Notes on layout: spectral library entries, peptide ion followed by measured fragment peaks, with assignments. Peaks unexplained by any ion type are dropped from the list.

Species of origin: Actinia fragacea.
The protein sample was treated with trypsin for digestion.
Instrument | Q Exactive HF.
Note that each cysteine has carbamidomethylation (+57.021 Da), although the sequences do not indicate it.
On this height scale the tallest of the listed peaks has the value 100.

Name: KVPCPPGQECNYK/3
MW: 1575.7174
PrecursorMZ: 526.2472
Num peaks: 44
101.071 11 immonium Q
102.055 10 immonium E
129.102 100 y1-H2O
130.086 11 y1-NH3
133.043 10 immonium C(cam)
136.075 46 immonium Y
147.112 14 y1
210.160 6 b2-H2O
228.170 15 b2
230.095 28 internal PC-CO
240.097 12 internal QE-H2O
243.129 6 b4 2+
252.133 8 internal PPG
258.090 92 internal PC
258.106 8 internal QE
275.079 6 internal CN
283.140 5 b5-NH3 2+
297.226 5 a3
310.175 14 y2
325.221 5 b3
355.142 7 internal PCP
380.190 9 internal PPGQ
412.173 6 y6-H2O 2+
424.217 10 y3
457.257 13 a4
468.225 13 b4-NH3
485.252 71 b4
489.700 7 y8-NH3 2+
498.214 16 y8 2+
538.227 8 y9-NH3 2+
546.740 39 y9 2+
582.303 14 b5
584.247 23 y4
695.278 7 y5-H2O
713.288 27 y5
736.379 8 b7
824.318 12 y6-NH3
841.346 13 y6
881.342 10 y7-NH3
898.368 36 y7
978.394 13 y8-NH3
995.420 41 y8
1075.449 6 y9-NH3
1092.472 21 y9
P(correct): 99%

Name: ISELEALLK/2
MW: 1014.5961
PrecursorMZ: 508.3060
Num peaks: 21
102.055 4 immonium E
129.102 13 y1-H2O
130.086 6 y1-NH3
147.112 12 y1
173.128 22 a2
183.112 10 b2-H2O
201.122 100 b2
260.196 7 y2
312.153 7 b3-H2O
314.169 7 internal LEA
330.164 6 b3
373.278 7 y3
427.253 5 internal LEAL
443.211 4 internal ELEA
444.315 12 y4
573.358 8 y5
643.326 9 b6
686.440 13 y6
797.467 3 y7-H2O
815.481 20 y7
902.508 47 y8
P(correct): 99%

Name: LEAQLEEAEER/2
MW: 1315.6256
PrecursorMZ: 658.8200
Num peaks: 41
101.071 7 immonium Q
102.055 4 immonium E
175.118 14 y1
183.076 9 internal EA-H2O
200.102 28 internal AQ
201.086 2 internal EA
214.154 2 internal QL-CO
215.138 62 a2
225.123 3 b2-H2O
242.149 2 internal QL
243.133 79 b2
304.160 19 y2
311.134 11 internal EAQ-H2O
313.185 5 internal AQL
314.170 15 b3
329.144 9 internal EAQ
371.192 2 internal QLE
414.233 3 a4
424.216 4 b4-H2O
425.200 3 b4-NH3
433.202 9 y3
442.228 12 b4
493.230 11 y8-H2O 2+
504.239 23 y4
527.317 2 a5
529.241 2 y9-NH3 2+
555.312 3 b5
615.271 4 y5-H2O
633.281 33 y5
744.311 7 y6-H2O
762.322 78 y6
857.397 3 y7-H2O
875.406 100 y7
985.455 6 y8-H2O
986.438 16 y8-NH3
1003.465 31 y8
1056.486 2 y9-H2O
1057.483 2 y9-NH3
1074.501 84 y9
1185.538 5 y10-H2O
1203.544 14 y10
P(correct): 99%

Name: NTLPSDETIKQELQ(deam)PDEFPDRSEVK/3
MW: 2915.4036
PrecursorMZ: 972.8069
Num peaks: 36
129.102 4 y1-H2O
130.086 3 y1-NH3
147.112 6 y1
188.102 16 a2
198.086 21 b2-H2O
216.097 52 b2
246.180 7 y2
301.186 4 a3
311.170 22 b3-H2O
329.181 17 b3
429.159 6 internal PSDE
489.252 4 y8 2+
553.772 3 y9 2+
618.353 7 y5
643.293 6 internal PSDETI
659.815 13 y11 2+
715.330 6 y12-H2O 2+
740.315 5 b7-NH3
830.430 11 y7
863.414 27 y22 3+
901.108 5 y23 3+
901.441 11 y23 3+ M+1
954.449 4 b9-NH3
977.505 4 y8
1106.543 8 y9
1145.057 6 y19 2+
1202.580 7 y20 2+
1221.563 7 y10
1246.084 6 y21 2+
1285.616 8 y22-H2O 2+
1286.110 20 y22-NH3 2+
1294.619 100 y22 2+
1318.623 35 y11
1351.153 7 y23 2+
1351.659 15 y23 2+ M+1
1689.793 3 y14
P(correct): 85%
Close rivals: NTLPSDETIKQ(deam)ELQPDEFPDRSEVK (confidence 10%)

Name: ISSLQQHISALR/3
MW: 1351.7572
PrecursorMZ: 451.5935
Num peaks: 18
101.071 42 immonium Q
110.071 56 immonium H
173.128 78 a2
175.118 100 y1
201.122 62 b2
270.143 27 b3-H2O
288.202 14 y2
404.229 14 y7-NH3 2+
446.270 72 y4
467.762 25 y8-H2O 2+
468.256 33 y8-NH3 2+
559.353 57 y5
576.824 44 y10 2+
611.829 21 y11-NH3 2+
620.343 74 y11 2+
696.413 90 y6
824.470 60 y7
952.533 46 y8
P(correct): 99%